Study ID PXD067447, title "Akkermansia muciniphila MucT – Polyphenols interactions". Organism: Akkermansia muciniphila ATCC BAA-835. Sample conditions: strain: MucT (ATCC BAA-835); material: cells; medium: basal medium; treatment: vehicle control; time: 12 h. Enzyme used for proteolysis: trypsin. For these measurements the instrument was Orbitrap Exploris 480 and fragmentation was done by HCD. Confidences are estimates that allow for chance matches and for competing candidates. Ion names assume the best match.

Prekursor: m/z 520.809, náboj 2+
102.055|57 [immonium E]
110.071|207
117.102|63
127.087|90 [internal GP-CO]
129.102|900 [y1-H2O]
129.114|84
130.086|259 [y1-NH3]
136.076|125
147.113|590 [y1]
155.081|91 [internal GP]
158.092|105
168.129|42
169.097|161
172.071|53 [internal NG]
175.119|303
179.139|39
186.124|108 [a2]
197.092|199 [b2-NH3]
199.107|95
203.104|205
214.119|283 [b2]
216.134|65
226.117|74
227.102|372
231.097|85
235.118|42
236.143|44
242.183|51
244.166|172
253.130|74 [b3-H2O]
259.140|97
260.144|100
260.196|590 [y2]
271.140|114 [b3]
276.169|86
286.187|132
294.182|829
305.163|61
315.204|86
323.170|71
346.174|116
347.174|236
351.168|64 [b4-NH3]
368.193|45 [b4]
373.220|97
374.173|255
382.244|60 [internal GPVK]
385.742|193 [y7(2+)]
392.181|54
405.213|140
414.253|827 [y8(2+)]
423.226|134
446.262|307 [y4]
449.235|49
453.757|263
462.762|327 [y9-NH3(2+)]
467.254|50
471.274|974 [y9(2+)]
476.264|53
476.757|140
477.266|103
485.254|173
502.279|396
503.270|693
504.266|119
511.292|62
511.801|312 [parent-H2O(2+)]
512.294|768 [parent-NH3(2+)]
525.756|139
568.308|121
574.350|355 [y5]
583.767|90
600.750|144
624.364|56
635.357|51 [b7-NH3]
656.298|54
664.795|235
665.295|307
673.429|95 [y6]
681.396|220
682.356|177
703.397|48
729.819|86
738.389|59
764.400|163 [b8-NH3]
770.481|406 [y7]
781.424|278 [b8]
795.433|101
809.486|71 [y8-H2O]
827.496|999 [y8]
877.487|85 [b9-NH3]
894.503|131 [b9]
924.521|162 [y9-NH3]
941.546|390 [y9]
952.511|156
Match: VNGPVKGELK
Probability: 99%
PTMs: none; Formula: C46H81N13O14; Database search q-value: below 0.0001; Source protein: Beta-galactosidase (Amuc_1686, B2UM60); Residues: 417-426; Species: Akkermansia muciniphila; Observed mass: 1039.603 Da